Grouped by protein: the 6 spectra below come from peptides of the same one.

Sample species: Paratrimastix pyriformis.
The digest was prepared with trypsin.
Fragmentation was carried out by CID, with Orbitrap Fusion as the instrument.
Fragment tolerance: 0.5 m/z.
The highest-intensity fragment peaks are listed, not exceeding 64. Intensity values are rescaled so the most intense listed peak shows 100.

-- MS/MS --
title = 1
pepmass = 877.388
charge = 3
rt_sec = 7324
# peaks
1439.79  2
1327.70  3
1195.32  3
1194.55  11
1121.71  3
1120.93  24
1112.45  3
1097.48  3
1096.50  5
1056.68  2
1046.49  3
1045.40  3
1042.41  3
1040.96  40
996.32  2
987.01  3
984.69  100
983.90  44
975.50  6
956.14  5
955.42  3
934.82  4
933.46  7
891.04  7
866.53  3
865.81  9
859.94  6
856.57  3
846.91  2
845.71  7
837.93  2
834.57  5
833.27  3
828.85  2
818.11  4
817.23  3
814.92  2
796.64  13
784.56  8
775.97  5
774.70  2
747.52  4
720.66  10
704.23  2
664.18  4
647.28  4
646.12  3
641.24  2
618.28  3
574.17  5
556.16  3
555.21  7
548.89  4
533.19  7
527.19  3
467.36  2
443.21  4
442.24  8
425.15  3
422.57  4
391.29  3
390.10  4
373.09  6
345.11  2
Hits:
1. ENFC(+57.02)IGENVQLDDYPYVHMMR - secure
Annotated peaks: b3-H2O at 373.09, b4-H2O at 533.19, y4 at 574.17, b5-NH3 at 647.28, b5 at 664.18, b6-NH3 at 704.23, y11++ at 720.66, y12++ at 784.56, y19+++ at 796.64, b7-NH3 at 833.27, y14++ at 891.04, y7 at 933.46, y15++ at 955.42, y16++ at 983.90, y17++ at 1040.96, b9-H2O at 1045.40, y8 at 1096.50, y18++ at 1120.93

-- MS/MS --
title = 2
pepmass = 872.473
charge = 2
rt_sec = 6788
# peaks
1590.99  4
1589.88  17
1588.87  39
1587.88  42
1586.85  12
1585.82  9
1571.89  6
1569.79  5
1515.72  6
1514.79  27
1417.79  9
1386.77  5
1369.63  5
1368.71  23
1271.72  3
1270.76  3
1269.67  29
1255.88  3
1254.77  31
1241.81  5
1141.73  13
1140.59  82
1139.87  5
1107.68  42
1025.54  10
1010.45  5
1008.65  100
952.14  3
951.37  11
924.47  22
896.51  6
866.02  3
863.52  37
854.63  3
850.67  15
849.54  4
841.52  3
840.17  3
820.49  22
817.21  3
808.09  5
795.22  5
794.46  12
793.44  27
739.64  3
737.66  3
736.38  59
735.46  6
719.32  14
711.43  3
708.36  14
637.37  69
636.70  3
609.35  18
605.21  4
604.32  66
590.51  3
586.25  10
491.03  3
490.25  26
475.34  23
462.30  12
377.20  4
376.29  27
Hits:
1. (+229.16)-PYFVGMTDEVK(+229.16) - secure
Annotated peaks: y1 at 376.29, y1 M+1 at 377.20, a2 at 462.30, y2 at 475.34, b2 at 490.25, y3 at 604.32, y3 M+1 at 605.21, a3 at 609.35, b3 at 637.37, a4 at 708.36, y4 at 719.32, b4 at 736.38, b5 at 793.44, b5 M+1 at 794.46, y5 at 820.49, p-H2O++ at 863.52, a6 at 896.51, b6 at 924.47, y6 at 951.37, y7 at 1008.65, b7 at 1025.54, y8 at 1107.68, b8 at 1140.59, b8 M+1 at 1141.73, y9 at 1254.77, y9 M+1 at 1255.88, b9 at 1269.67, b9 M+1 at 1270.76, b10 at 1368.71, b10 M+1 at 1369.63, y10 at 1417.79

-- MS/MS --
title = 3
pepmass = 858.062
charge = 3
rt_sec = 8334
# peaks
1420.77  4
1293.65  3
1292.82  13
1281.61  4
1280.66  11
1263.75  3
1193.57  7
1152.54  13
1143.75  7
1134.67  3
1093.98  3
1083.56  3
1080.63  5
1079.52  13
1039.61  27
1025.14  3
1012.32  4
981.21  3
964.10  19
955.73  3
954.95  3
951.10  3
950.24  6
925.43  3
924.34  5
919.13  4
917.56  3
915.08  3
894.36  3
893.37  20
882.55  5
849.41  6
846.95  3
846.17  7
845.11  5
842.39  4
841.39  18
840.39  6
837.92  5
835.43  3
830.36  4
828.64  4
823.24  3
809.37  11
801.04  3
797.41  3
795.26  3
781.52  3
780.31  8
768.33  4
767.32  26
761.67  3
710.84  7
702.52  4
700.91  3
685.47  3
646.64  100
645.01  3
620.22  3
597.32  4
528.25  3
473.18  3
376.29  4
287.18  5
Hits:
1. (+229.16)-ENFC(+57.02)IGENVQLDDYPYVHM - secure
Annotated peaks: y2 at 287.18, b2 at 473.18, b3 at 620.22, b9++ or y5 at 646.64, b10++ at 710.84, b11++ at 767.32, b4 at 780.31, y6 at 809.37, y14++ at 840.39, b13++ at 882.55, b5 at 893.37, b5 M+1 at 894.36, y7 at 924.34, y7 M+1 at 925.43, b14++ at 964.10, y8 at 1039.61, b7 at 1079.52, b7 M+1 at 1080.63, b16++ at 1093.98, b17++ at 1143.75, y9 at 1152.54, b8 at 1193.57, y10 at 1280.66, y10 M+1 at 1281.61, b9 at 1292.82, b9 M+1 at 1293.65, b10 at 1420.77

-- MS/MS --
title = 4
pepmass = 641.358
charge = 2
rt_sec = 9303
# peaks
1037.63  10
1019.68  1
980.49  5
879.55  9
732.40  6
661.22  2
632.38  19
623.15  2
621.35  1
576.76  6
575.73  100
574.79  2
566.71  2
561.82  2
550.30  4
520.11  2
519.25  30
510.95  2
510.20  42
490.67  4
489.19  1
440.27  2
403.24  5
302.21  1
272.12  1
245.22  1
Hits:
1. (+229.16)-GAMTAAFTGLL - secure
Annotated peaks: y2 at 245.22, y3 at 302.21, y4 at 403.24, y5 at 550.30, p-H2O++ at 632.38, b6 at 732.40, b7 at 879.55, b8 at 980.49, b9 at 1037.63

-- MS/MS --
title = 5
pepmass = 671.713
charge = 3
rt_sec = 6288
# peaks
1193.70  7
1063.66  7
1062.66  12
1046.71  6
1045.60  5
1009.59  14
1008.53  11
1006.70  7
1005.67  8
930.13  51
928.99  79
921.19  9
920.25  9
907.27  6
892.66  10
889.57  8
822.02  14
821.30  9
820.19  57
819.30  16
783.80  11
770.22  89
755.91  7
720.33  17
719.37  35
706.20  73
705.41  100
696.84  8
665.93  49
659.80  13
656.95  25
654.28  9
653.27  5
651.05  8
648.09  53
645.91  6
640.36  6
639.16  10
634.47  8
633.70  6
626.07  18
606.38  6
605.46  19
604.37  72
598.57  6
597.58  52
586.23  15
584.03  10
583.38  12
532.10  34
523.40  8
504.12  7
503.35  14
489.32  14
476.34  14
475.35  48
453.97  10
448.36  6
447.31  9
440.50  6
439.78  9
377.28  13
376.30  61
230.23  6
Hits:
1. (+229.16)-LRPYFVGMTDEVK(+229.16) - secure
Annotated peaks: y1 at 376.30, y1 M+1 at 377.28, b5++ at 453.97, y2 at 475.35, b6++ at 503.35, b7++ at 532.10, b8++ at 597.58, y3 at 604.37, y3 M+1 at 605.46, b9++ at 648.09, p-H2O+++ at 665.93, b10++ at 705.41, y4 at 719.37, y4 M+1 at 720.33, b11++ at 770.22, b12++ at 819.30, b5-NH3 at 889.57, b6 at 1005.67, y7 at 1008.53, b7-NH3 at 1045.60, b7 at 1062.66, b7 M+1 at 1063.66, b8 at 1193.70

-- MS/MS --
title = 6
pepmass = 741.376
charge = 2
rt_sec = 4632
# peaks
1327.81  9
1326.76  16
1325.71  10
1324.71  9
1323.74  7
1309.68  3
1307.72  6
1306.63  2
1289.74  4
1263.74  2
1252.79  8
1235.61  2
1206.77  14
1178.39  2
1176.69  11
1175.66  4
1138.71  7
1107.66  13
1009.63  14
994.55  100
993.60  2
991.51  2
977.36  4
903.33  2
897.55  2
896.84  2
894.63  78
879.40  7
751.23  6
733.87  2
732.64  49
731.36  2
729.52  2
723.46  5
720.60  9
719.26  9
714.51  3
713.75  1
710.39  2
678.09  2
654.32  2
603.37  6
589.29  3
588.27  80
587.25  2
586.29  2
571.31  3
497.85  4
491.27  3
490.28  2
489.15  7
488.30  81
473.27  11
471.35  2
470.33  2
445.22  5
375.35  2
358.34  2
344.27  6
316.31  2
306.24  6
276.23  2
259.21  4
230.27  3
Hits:
1. (+229.16)-NEDYQDLVTR - secure
Annotated peaks: y2-NH3 at 259.21, y2 at 276.23, a1 at 316.31, b1 at 344.27, y3 at 375.35, a2 at 445.22, y4-H2O at 470.33, y4-NH3 at 471.35, b2 at 473.27, y4 at 488.30, y4 M+1 at 489.15, b3-NH3 at 571.31, y5-NH3 at 586.29, b3 at 588.27, b3 M+1 at 589.29, y5 at 603.37, y6-NH3 at 714.51, a4 at 723.46, y6 at 731.36, p-H2O++ at 732.64, b4 at 751.23, b5 at 879.40, y7 at 894.63, b6-NH3 at 977.36, b6 at 994.55, y8 at 1009.63, b7 at 1107.66, y9 at 1138.71, b8 at 1206.77, b9-H2O at 1289.74, b9 at 1307.72

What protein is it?
Uncharacterized protein (PAPYR_6440, A0ABQ8UF94).

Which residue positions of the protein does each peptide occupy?
ENFCIGENVQLDDYPYVHM (37-55), ENFCIGENVQLDDYPYVHMMR (37-57), NEDYQDLVTR (94-103), LRPYFVGMTDEVK (128-140), PYFVGMTDEVK (130-140), GAMTAAFTGLL (312-322).

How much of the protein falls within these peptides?
Coverage by residue: 55 of 332 (17%).